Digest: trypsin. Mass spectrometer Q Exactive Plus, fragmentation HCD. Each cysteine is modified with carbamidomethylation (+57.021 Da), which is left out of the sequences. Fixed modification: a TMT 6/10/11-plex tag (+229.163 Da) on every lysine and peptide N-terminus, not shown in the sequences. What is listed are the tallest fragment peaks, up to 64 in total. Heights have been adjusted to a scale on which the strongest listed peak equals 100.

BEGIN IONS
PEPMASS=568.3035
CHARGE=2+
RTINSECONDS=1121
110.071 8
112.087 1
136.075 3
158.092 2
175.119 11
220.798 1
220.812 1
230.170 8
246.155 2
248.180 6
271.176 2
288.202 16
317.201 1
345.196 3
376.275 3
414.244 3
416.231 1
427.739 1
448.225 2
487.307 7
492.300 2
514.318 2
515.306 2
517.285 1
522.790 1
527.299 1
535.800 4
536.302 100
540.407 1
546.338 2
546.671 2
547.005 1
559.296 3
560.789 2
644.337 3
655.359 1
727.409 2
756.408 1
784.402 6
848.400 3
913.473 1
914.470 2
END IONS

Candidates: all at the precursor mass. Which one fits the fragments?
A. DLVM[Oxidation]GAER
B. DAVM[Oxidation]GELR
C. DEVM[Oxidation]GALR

(B)
b and y ion matches: 2 for A, 6 for B and 4 for C.

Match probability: 0.99
Fragment assignments: 112.087 = imm R-NH3, 158.092 = y1-NH3, 175.119 = y1, 230.170 = tag ion, 271.176 = y2-NH3, 288.202 = y2, 317.201 = a1, 345.196 = b1, 416.231 = b2, 487.307 = a3, 515.306 = b3, 536.302 = precursor-CH4SO^2, 559.296 = precursor-H2O^2, 655.359 = b5-CH4SO, 727.409 = y7-CH4SO, 784.402 = b6-CH4SO, 848.400 = b6